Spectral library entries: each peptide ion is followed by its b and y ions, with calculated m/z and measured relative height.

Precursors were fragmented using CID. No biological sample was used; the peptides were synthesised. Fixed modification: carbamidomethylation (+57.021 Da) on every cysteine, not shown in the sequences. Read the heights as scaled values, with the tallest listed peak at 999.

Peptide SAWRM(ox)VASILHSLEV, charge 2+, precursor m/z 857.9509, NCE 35
360.213 3 y3
447.245 12 y4
449.256 7 y8(2+)
453.219 15 b8(2+)
501.257 44 b4
509.761 12 b9(2+)
534.308 10 y10(2+)
566.303 41 b10(2+)
584.304 97 y5
634.832 204 b11(2+)
648.292 10 b5
678.348 270 b12(2+)
697.388 82 y6
734.890 153 b13(2+)
747.361 51 b6
799.411 999 b14(2+)
810.472 26 y7
814.435 84 y14(2+)
818.398 106 b7
897.504 17 y8
905.430 52 b8
968.541 16 y9
1018.514 177 b9
1067.609 70 y10
1131.598 218 b10
1214.645 3 y11
1268.657 50 b11
1355.689 7 b12
1370.746 11 y12
1468.773 10 b13

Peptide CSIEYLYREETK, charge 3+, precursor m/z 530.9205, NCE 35
189.105 2 y3(2+)
248.070 173 b2
248.160 173 y2
331.677 12 y5(2+)
361.154 37 b3
377.203 19 y3
413.209 50 y6(2+)
469.751 70 y7(2+)
490.197 20 b4
506.246 7 y4
543.258 14 b8(2+)
551.282 243 y8(2+)
607.779 45 b9(2+)
615.804 508 y9(2+)
653.260 21 b5
662.347 14 y5
672.300 999 b10(2+)
672.346 999 y10(2+)
722.824 24 b11(2+)
766.344 9 b6
825.410 6 y6
929.407 8 b7
938.494 1 y7
1085.508 6 b8
1214.551 3 b9
1230.600 3 y9

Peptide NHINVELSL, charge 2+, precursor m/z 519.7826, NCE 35
219.134 204 y2
240.122 4 b4(2+)
252.109 7 b2
289.656 1 b5(2+)
332.218 63 y3
354.177 9 b6(2+)
365.193 14 b3
410.719 104 b7(2+)
454.235 999 b8(2+)
462.761 231 y8(2+)
479.236 13 b4
560.329 12 y5
578.305 128 b5
674.372 4 y6
707.347 123 b6
787.456 4 y7
820.431 416 b7
907.463 142 b8
924.515 1 y8

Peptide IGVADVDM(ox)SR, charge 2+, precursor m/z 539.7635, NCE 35
171.113 70 b2
175.119 8 y1
262.151 53 y2
270.181 187 b3
312.145 4 y5(2+)
341.218 137 b4
369.658 13 y6(2+)
405.177 30 y7(2+)
409.186 116 y3
454.711 332 y8(2+)
456.245 216 b5
483.221 89 y9(2+)
524.213 569 y4
555.314 70 b6
623.282 413 y5
670.341 74 b7
738.309 832 y6
809.346 999 y7
817.376 30 b8
904.408 13 b9
908.414 90 y8
965.436 179 y9

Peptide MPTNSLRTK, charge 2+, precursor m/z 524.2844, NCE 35
147.113 1 y1
229.101 35 b2
248.160 26 y2
259.176 4 y4(2+)
302.692 3 y5(2+)
330.148 57 b3
359.714 13 y6(2+)
400.708 21 b7(2+)
404.262 60 y3
410.238 215 y7(2+)
444.191 29 b4
451.232 61 b8(2+)
458.764 999 y8(2+)
517.346 82 y4
531.223 12 b5
604.378 144 y5
644.307 11 b6
718.421 193 y6
800.408 65 b7
819.468 255 y7
901.456 46 b8
916.521 193 y8

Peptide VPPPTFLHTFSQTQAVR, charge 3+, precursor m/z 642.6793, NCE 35
197.128 24 b2
237.145 1 y4(2+)
274.187 2 y2
294.181 3 b3
345.224 4 y3
351.698 1 y6(2+)
391.234 1 b4
395.214 3 y7(2+)
445.250 3 b8(2+)
473.283 8 y4
492.282 1 b5
519.272 7 y9(2+)
569.308 13 b10(2+)
574.331 8 y5
612.824 8 b11(2+)
644.344 1 y11(2+)
676.854 3 b12(2+)
702.389 6 y6
717.878 2 y12(2+)
752.434 4 b7
768.402 4 y13(2+)
789.421 15 y7
791.407 3 b14(2+)
816.928 54 y14(2+)
826.925 9 b15(2+)
865.455 999 y15(2+)
889.493 11 b8
913.981 23 y16(2+)
936.490 8 y8
990.541 1 b9
1037.537 6 y9
1137.609 2 b10
1174.596 1 y10
1224.641 1 b11
1287.680 1 y11
1352.700 1 b12

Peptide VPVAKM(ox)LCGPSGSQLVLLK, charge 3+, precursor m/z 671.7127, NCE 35
187.144 1 y3(2+)
197.128 32 b2
248.168 7 b5(2+)
260.197 49 y2
293.220 5 y5(2+)
296.197 42 b3
357.250 12 y6(2+)
367.234 34 b4
373.281 142 y3
378.228 11 b7(2+)
429.276 9 y8(2+)
458.243 79 b8(2+)
472.349 106 y4
472.792 106 y9(2+)
486.754 80 b9(2+)
495.329 33 b5
521.319 372 y10(2+)
535.280 28 b10(2+)
549.830 324 y11(2+)
578.796 113 b11(2+)
585.433 83 y5
607.307 84 b12(2+)
629.845 181 y12(2+)
642.364 50 b6
650.823 470 b13(2+)
686.387 14 y13(2+)
713.492 73 y6
714.852 75 b14(2+)
755.448 104 b7
759.905 35 y14(2+)
771.394 171 b15(2+)
800.524 150 y7
820.929 108 b16(2+)
823.952 296 y15(2+)
857.545 252 y8
859.471 999 y16(2+)
877.471 223 b17(2+)
915.479 160 b8
934.013 79 b18(2+)
944.578 95 y9
957.531 461 y18(2+)
972.501 145 b9
1041.630 191 y10
1069.553 3 b10
1098.652 236 y11
1156.585 6 b11
1213.607 17 b12
1258.682 11 y12
1300.639 3 b13
1371.766 6 y13
1518.802 3 y14
1541.781 2 b15
1640.850 1 b16

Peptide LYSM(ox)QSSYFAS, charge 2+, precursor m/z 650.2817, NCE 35
277.155 71 b2
324.155 173 y3
364.187 64 b3
487.219 285 y4
511.222 138 b4
574.251 484 y5
639.281 546 b5
661.283 197 y6
726.313 447 b6
789.341 112 y7
813.345 325 b7
936.377 112 y8
976.408 929 b8
1023.409 90 y9
1123.476 999 b9
1186.472 6 y10
1194.514 103 b10

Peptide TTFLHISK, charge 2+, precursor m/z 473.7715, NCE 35
147.113 18 y1
203.103 190 b2
234.145 88 y2
242.648 6 y4(2+)
299.190 5 y5(2+)
300.661 2 b5(2+)
347.229 86 y3
350.171 46 b3
357.203 3 b6(2+)
372.724 332 y6(2+)
400.719 8 b7(2+)
423.248 177 y7(2+)
463.255 35 b4
484.288 195 y4
597.372 576 y5
600.314 71 b5
713.398 125 b6
744.440 999 y6
800.430 73 b7
845.488 22 y7